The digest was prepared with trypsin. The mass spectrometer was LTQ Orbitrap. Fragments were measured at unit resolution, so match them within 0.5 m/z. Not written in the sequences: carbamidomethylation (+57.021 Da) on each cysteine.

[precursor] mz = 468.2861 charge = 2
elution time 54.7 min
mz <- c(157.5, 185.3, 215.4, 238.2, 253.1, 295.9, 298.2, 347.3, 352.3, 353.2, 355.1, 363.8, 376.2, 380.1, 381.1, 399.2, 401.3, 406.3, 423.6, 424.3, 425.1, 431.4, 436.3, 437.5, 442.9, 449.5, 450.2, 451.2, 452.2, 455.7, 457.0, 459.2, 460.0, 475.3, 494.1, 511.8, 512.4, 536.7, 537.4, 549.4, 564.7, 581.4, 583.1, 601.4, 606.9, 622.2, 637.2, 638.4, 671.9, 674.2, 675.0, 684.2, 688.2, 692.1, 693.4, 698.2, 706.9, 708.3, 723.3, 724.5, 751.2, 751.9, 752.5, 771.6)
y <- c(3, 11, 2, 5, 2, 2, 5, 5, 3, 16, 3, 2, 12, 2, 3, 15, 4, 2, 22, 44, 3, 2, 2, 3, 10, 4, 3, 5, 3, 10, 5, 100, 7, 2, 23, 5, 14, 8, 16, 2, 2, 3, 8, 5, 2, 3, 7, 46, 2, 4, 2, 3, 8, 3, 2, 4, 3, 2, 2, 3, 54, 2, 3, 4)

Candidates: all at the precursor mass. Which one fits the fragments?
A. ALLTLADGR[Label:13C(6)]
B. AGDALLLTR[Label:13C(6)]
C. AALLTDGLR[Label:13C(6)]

A: ALLTLADGR[Label:13C(6)].

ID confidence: very strong, 99%
Matched peaks: 459.2 parent-H2O²⁺; 638.4 y6; 424.3 y4; 537.4 y5; 353.2 y3; 399.2 b4; 512.4 b5; 376.2 y7²⁺; 185.3 b2; 238.2 y2; 298.2 b3; 425.1 y4 iso1